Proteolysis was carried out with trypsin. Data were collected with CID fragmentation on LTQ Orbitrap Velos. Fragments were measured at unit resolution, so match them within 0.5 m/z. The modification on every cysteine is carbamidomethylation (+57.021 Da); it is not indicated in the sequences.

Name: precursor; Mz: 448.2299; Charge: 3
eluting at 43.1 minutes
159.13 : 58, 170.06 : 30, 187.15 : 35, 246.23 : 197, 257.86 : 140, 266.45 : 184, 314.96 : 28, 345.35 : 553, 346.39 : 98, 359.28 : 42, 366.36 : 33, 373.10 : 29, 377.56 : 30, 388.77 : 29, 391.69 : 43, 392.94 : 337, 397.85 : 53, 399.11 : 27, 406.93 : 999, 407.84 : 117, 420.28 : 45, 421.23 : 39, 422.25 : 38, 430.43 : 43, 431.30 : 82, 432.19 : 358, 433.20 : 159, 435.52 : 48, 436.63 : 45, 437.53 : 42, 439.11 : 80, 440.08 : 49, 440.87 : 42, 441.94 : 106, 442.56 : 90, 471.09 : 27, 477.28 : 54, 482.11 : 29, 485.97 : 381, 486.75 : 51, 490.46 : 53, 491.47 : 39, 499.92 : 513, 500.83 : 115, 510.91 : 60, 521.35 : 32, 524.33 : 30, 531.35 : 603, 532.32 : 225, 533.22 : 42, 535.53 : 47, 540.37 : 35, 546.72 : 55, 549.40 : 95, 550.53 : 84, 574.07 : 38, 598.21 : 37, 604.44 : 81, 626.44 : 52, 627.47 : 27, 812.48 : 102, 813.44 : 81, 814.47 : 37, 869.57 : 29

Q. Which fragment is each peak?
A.
ion	m/z
y3	345.35
y4	432.19
y5	531.35
y5^2	266.45
b8	812.48
b8^2	406.93
y9^2 or b10^2	499.92
precursor-H2O^3	442.56
y5 isotope	532.32

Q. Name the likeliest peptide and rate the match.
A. GLSSQDHSVSGLR
Probability: 0.85
Next best: anything else (0.15)

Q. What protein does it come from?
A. DNA-dependent metalloprotease SPRTN (Sprtn, G3X912), residues 284 to 296.

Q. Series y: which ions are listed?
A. y3, y4 and y5.

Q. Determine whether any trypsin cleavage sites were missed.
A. Zero.

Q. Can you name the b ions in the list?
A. b8.